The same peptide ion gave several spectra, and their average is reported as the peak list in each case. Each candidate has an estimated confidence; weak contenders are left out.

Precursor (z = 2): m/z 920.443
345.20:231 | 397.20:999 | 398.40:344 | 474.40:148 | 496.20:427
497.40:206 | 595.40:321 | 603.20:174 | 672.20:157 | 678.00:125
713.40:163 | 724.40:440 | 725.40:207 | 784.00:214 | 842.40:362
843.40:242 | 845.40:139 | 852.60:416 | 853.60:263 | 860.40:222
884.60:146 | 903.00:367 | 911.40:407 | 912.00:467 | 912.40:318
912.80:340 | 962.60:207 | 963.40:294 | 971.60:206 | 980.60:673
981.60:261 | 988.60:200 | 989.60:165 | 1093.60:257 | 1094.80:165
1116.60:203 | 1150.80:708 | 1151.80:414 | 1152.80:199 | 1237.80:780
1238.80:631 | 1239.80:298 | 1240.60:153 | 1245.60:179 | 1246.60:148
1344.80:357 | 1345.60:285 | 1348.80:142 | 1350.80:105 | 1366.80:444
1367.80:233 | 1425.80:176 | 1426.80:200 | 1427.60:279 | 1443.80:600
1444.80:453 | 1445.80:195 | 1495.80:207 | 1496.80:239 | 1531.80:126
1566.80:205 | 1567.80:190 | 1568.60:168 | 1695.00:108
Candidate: C(cam)LAEESGLQQEVVSYK
Assignment confidence: firm
Lower-ranked matches: -
PTMs: carbamidomethylation on C1
Bonds covered: 12 of 15
Ion assignments: y3 397.20, y11 1237.80, y10 1150.80, y8 980.60, y11 13C 1238.80, b13 1443.80, b13 13C 1444.80, y12 1366.80, y6 724.40, y4 496.20, y7 852.60, y10 13C 1151.80, parent-H2O^2 911.40, b8-H2O 842.40, b12 1344.80, y3 13C 398.40, y5 595.40, y7 13C 853.60, y8 13C 981.60, y9 1093.60, b8-H2O 13C 843.40, y13 13C 1496.80, y12 13C 1367.80, b3 345.20, b8 860.40, y14^2 784.00, y13 1495.80, y6 13C 725.40, y8-H2O 962.60, b9-NH3 971.60, y14 1566.80, b10 1116.60, b13-NH3 1426.80, b9 988.60, y14 13C 1567.80, b11 1245.60, b13-H2O 1425.80, b5 603.20, b6-H2O 672.20, b11 13C 1246.60, b4 474.40, y12-H2O 1348.80

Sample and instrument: Sample source (organism): Danio rerio. Fragmented using CID. The fragment scans are low resolution (about ±0.5 m/z).